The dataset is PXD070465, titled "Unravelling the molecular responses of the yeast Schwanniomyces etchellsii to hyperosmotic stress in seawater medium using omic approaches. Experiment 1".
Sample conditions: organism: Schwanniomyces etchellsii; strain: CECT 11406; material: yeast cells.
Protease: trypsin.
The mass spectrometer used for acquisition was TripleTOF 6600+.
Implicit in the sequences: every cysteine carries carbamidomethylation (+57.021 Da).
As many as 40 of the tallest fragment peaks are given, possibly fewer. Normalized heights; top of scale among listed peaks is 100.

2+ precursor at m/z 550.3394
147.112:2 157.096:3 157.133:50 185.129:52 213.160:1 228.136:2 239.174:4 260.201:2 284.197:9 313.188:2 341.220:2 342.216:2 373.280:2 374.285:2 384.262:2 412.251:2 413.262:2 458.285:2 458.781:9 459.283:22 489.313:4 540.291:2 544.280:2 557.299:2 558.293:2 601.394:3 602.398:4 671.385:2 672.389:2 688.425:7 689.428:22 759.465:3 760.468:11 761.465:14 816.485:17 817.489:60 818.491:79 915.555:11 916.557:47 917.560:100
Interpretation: AIVGASLDLIK
Match confidence: 0.99
Chemical formula: C50H90N12O15
Explained intensity: 29%
Backbone bonds with an ion: 8 of 10
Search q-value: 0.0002
What each peak is: y1 = 147.112; a2 = 157.133; b2 = 185.129; int VGA = 228.136; y2 = 260.201; b3 = 284.197; b4 = 341.220; y3 = 373.280; a5 = 384.262; b5 = 412.251; y9++ = 458.285; y5 = 601.394; y6 = 688.425; y7 = 759.465; y8 = 816.485; y9 = 915.555